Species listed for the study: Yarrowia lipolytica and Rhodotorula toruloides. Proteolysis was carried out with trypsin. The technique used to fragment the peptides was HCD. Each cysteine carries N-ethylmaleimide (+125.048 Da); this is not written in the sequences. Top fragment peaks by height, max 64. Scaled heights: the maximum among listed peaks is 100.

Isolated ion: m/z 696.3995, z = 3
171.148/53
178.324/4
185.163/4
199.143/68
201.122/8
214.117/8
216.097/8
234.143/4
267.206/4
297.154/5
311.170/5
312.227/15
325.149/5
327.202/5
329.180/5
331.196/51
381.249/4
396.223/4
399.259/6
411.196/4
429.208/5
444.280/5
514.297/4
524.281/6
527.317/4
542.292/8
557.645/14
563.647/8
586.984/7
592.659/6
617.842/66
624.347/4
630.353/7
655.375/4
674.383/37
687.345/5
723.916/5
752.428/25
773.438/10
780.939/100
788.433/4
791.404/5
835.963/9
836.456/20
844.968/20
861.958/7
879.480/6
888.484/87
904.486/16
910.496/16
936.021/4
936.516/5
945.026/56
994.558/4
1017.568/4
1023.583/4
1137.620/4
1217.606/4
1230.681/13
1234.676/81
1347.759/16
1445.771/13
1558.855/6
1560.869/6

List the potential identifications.
VVISQGGVLPNIHSELLPSK, 0.99

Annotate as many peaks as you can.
{"a2": 171.148, "b2": 199.143, "internal-IS": 201.122, "internal-GGV": 214.117, "internal-SQ": 216.097, "y2": 234.143, "internal-ISQ-H2O": 311.170, "b3": 312.227, "internal-GGVL": 327.202, "internal-ISQ": 329.180, "y3": 331.196, "b4-H2O": 381.249, "b4": 399.259, "y4": 444.280, "b5": 527.317, "y17+++": 592.659, "y11++": 617.842, "y18+++": 630.353, "y12++": 674.383, "y13++": 723.916, "y14++": 752.428, "y7": 773.438, "y15++": 780.939, "y16-H2O++": 835.963, "y16-NH3++": 836.456, "y16++": 844.968, "y17-H2O++": 879.480, "y17++": 888.484, "y8": 910.496, "y18-H2O++": 936.021, "y18-NH3++": 936.516, "y18++": 945.026, "y19++": 994.558, "y9": 1023.583, "y10": 1137.620, "y11": 1234.676, "y12": 1347.759, "y15": 1560.869}